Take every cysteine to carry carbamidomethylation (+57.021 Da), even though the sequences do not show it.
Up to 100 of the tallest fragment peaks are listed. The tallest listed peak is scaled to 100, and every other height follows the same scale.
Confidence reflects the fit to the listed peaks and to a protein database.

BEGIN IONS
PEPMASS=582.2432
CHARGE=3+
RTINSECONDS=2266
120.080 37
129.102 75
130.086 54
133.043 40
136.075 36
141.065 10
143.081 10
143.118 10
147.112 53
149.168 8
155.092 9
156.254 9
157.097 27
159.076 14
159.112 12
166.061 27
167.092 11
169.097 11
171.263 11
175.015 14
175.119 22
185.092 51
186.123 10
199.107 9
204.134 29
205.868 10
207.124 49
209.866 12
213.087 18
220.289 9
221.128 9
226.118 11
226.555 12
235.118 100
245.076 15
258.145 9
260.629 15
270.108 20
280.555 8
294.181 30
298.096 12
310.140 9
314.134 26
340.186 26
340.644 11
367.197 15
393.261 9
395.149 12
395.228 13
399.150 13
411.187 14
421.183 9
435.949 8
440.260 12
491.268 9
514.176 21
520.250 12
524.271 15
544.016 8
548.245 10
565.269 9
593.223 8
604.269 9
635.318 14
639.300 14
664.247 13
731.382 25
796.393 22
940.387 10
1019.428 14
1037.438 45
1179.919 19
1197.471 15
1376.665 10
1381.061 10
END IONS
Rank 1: (+26.02)-TGEPHCPGDEDETFK
ID confidence: very likely
Alternative assignments: n/a
Modifications: an acetaldehyde adduct on the N-terminus
Calculated mass: 1743.7046 Da
Matched intensity: 45%
Bond coverage: 11 of 14
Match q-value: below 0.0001
Protein match: Carboxypeptidase D (CPD, O75976)
Species: Homo sapiens
Order taken from the database: T1-G2, G8-E10
Ion assignments: 120.080 immonium F | 129.102 y1-H2O | 130.086 y1-NH3 | 133.043 immonium C(cam) | 147.112 y1 | 157.097 a2 | 185.092 b2 | 270.108 internal-PGD | 294.181 y2 | 314.134 b3 | 395.149 internal-PHC | 395.228 y3 | 399.150 internal-PGDE | 411.187 b4 | 421.183 internal-GEPH | 514.176 internal-PGDED | 520.250 a5 | 524.271 y4 | 548.245 b5 | 639.300 y5 | 664.247 internal-PHCPGD | 940.387 y8 | 1019.428 y9-H2O | 1037.438 y9 | 1197.471 y10

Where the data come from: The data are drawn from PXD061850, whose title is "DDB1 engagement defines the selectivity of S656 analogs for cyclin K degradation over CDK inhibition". Species: Homo sapiens. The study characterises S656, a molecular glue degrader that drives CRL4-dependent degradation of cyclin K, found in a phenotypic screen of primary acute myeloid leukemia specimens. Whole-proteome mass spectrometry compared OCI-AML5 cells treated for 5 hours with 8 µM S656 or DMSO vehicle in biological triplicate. The sample: strain: OCI-AML5; material: cells. For digestion, trypsin was used. How were the spectra acquired? On Q Exactive HF, using HCD.